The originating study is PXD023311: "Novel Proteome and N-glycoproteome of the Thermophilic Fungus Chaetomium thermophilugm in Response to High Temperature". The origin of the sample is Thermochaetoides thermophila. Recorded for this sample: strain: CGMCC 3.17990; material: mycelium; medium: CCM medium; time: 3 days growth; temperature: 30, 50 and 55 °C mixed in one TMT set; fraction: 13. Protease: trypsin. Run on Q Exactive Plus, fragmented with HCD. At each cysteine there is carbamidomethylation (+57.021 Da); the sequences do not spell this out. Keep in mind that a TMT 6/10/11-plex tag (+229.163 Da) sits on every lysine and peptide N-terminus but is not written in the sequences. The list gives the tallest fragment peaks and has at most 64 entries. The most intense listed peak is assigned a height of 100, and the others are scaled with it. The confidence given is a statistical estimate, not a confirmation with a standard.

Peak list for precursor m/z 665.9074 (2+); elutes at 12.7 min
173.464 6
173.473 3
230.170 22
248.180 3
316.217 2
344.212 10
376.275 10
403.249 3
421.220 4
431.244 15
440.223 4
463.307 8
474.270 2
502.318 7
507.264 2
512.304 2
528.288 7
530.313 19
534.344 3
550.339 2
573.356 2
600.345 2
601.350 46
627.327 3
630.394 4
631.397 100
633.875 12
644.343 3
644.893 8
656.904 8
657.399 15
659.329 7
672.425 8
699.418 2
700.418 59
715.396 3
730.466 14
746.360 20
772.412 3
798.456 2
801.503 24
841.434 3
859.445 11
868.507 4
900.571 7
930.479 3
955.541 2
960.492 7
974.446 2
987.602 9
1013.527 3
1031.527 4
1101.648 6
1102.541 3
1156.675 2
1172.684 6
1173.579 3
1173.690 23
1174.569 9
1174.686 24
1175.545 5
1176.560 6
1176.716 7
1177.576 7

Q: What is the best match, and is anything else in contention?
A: NSVAVPASK
Match probability: 99%

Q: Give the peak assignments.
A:
230.170	whole tag
316.217	a1
344.212	b1
376.275	y1
403.249	a2
431.244	b2
463.307	y2
502.318	a3
512.304	b3-H2O
530.313	b3
534.344	y3
573.356	a4
601.350	b4
631.397	y4
656.904	precursor-H2O++
657.399	precursor-NH3++
672.425	a5
700.418	b5
730.466	y5
801.503	y6
868.507	b7
900.571	y7
955.541	b8
987.602	y8

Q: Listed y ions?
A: y1, y2, y3, y4, y5, y6, y7 and y8.

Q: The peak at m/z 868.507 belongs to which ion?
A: You are looking at b7 at m/z 868.507, which corresponds to the first 7 residues (NSVAVPA), charge 1+.

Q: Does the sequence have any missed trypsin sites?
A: It has none.

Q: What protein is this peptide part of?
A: Uncharacterized protein (CTHT_0007790, G0RYT1, Chaetomium thermophilum), residues 19 to 27.